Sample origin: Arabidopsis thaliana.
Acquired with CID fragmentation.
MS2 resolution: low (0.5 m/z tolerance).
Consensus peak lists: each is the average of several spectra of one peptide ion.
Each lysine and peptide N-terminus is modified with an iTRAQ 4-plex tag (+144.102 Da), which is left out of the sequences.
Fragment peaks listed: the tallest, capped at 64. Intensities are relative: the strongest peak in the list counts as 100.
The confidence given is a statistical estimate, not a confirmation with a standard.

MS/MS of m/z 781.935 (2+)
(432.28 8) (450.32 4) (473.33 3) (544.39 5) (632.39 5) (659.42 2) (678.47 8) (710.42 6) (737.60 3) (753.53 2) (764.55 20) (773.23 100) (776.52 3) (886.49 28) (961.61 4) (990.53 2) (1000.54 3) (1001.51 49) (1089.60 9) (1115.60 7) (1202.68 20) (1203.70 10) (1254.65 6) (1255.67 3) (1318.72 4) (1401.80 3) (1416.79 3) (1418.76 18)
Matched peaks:
- 544.39: y4-H2O
- 773.23: parent-H2O++
- 776.52: y6
- 886.49: b8
- 1000.54: y9-NH3
- 1001.51: b9
- 1202.68: y11
- 1203.70: y11 M+1
- 1254.65: b12-H2O
Suggested sequence: TDANGALVDISAK, 0.99
Molecular formula: C61[13C]6H115N17[15N]2O23; Theoretical neutral mass: 1561.8555 Da; Intensity explained: 66%; Bonds covered: 4 of 12; Source protein: Small ribosomal subunit protein bS1c (RPS1, Q93VC7); Protein positions: 109-121; Species: Arabidopsis thaliana